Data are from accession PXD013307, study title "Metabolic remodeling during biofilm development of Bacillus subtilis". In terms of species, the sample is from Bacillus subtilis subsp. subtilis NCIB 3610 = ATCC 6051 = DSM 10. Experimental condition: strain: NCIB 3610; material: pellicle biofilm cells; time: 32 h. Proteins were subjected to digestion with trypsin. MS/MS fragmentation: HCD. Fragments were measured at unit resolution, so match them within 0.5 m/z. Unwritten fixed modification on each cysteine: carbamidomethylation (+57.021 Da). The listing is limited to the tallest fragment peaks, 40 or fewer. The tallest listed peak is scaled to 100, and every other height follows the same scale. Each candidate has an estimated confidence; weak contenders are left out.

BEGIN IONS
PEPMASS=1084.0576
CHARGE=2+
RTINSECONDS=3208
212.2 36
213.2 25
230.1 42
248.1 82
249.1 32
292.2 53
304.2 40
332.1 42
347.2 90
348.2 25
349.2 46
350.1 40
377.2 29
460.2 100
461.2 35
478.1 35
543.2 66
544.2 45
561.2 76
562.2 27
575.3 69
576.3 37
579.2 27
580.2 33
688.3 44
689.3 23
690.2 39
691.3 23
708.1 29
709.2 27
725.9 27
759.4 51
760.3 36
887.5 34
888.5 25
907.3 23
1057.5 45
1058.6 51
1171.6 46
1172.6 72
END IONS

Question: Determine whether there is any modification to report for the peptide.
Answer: Modifications to report: none.

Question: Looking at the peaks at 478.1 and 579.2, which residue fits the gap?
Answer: The peaks are 101.1 apart, matching threonine (T) with residue mass 101.0.

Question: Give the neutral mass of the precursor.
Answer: The calculation (m/z − 1.00728) × 2 returns 2166.101 Da.

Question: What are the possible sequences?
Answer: EGYQTFQAANGLQALDIVTK (prob. 99%)

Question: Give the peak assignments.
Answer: 248.1: y2+, 347.2: y3+, 460.2: y4+, 575.3: y5+, 688.3: y6+, 759.4: y7+, 887.5: y8+, 1057.5: y10+, 1171.6: y11+, 478.1: b4+, 579.2: b5+, 332.1: b3-H2O+, 561.2: b5-H2O+, 708.1: b6-H2O+, 907.3: b8-H2O+, 461.2: y4+ iso1, 689.3: y6+ iso1